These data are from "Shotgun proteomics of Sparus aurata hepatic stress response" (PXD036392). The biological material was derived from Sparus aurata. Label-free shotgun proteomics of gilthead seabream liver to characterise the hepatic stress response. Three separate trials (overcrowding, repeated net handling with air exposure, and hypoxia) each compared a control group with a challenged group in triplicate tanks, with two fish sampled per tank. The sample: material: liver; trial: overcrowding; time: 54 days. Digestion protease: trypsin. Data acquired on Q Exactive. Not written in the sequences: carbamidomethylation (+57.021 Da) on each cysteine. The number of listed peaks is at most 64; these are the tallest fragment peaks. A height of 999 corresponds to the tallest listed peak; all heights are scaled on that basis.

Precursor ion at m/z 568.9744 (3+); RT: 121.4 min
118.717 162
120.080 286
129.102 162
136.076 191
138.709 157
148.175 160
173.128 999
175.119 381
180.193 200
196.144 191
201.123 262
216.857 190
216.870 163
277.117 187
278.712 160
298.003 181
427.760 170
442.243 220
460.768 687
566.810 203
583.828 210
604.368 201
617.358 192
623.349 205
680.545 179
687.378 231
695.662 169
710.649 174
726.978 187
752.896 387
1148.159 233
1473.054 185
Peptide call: SLMQLPDFRESILR
Match confidence: high
Error: -0.9 ppm
Share of listed intensity explained: 49%
Cleavages seen: 7 of 13
Source protein: Fatty acid synthase (FASN, A0A671VFH0)
Species: Sparus aurata
Residues the ladder does not order: S1-L2, P6-D7, F8-R9, E10-L13
Identified fragments:
imm F: 120.080
a2: 173.128
y1: 175.119
b2: 201.123
y7 2+: 460.768
y9 2+: 566.810
y5: 617.358
y10 2+: 623.349
y11 2+: 687.378
y12 2+: 752.896